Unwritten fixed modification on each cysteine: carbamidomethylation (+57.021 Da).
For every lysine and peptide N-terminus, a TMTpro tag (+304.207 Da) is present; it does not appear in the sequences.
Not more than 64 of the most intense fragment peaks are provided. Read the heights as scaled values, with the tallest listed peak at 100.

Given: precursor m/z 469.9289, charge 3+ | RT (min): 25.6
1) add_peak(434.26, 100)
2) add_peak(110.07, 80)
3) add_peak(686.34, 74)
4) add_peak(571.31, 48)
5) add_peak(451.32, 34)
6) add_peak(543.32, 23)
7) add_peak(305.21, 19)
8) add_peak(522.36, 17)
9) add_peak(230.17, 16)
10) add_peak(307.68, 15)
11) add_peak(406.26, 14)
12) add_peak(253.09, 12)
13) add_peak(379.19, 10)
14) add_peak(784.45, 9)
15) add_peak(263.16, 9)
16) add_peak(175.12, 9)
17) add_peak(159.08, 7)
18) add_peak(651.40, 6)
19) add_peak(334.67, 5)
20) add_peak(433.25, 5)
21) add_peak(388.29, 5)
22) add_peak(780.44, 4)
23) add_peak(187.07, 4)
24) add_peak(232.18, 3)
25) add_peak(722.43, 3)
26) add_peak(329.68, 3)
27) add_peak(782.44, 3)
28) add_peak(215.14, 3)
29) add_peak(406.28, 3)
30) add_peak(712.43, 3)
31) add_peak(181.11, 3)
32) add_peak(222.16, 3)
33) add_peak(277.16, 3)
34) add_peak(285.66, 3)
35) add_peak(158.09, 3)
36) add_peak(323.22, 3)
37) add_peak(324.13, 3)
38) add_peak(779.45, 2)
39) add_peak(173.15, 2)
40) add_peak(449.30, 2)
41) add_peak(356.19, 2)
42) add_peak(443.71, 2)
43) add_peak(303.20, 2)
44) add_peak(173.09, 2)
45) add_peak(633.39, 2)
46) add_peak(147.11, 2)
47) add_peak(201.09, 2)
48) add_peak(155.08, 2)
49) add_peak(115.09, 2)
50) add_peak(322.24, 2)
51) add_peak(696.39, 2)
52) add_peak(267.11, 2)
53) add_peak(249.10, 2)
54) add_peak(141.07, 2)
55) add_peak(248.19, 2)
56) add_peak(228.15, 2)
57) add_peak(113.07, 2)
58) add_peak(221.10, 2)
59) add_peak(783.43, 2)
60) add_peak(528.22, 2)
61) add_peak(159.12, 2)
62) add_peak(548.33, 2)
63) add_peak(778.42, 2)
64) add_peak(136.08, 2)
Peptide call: EHDAEAK
Confidence in the match: firm, 99%
Alternative assignments: none
Elemental formula: C48[13C]14H100N12[15N]4O20
Error: -0.2 ppm
Matched intensity: 76%
Bonds covered: 6 of 6
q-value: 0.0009
Species: Mus musculus
Stretches of unproven order: none
Ion assignments: Imm-H = 110.07, internal DA-CO = 159.08, internal AE-CO = 173.09, internal DA = 187.07, internal AE = 201.09, internal HD = 253.09, b2-H2O++ = 277.16, tag ion = 305.21, internal HDA = 324.13, b3-H2O++ = 334.67, b4++ = 379.19, a1 = 406.26, b1 = 434.26, b5++ = 443.71, y1 = 451.32, y2 = 522.36, a2 = 543.32, b2 = 571.31, y3-H2O = 633.39, y3 = 651.40, b3 = 686.34, y4 = 722.43

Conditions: The sample under study is from Mus musculus. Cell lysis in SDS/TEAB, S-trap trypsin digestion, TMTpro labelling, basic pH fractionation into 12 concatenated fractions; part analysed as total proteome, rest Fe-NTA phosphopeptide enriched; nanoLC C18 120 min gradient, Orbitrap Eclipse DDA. Sample details: material: chondrocytes; extract: total protein (unenriched); fraction: 02. Digestion: trypsin.